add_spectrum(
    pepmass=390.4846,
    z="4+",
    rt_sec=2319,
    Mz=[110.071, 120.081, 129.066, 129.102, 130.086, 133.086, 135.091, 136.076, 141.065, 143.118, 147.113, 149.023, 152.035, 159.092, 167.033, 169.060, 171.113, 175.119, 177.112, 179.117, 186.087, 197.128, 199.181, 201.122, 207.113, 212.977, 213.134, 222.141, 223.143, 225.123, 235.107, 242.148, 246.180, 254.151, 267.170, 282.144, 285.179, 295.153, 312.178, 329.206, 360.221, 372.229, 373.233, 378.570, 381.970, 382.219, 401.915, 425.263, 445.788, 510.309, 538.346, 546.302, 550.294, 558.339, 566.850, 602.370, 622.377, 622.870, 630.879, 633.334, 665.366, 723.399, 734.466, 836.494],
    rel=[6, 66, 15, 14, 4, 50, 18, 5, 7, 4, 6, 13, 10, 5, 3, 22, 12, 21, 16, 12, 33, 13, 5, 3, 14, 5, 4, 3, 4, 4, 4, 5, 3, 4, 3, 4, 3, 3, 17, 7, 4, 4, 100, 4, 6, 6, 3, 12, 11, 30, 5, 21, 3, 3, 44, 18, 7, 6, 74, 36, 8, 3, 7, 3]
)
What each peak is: 175.119 = y1 +R, 312.178 = y2 +H, 425.263 = y3 +I, 213.134 = y3^2, 538.346 = y4 +L, 734.466 = y6 +PV, 445.788 = y7^2 +R, 510.309 = y8^2 +E, 566.850 = y9^2 +L, 602.370 = y10^2 +A, 401.915 = y10^3, 630.879 = y11^2 +G, 186.087 = b2 +GQ, 295.153 = y2-17, 558.339 = y9-17^2, 169.060 = b2-17, 282.144 = b3-17, 242.148 = int(LGA), 110.071 = imm H
Putative IDs:
  GQLGALERPVLIHR	confident
Mods: none; Precursor error: -0.7 ppm; Explained intensity: 37%; Backbone bonds with an ion: 11 of 13; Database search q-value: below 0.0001; Precursor neutral mass: 1557.909 Da

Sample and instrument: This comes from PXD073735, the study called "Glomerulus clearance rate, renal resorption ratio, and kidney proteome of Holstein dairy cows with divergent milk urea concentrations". Material from Bos taurus was analysed. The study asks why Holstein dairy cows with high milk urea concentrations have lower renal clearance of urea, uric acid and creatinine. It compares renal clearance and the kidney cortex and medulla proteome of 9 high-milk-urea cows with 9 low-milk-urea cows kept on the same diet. The proteins had been digested by trypsin. The mass spectrometer used for acquisition was Q Exactive HF.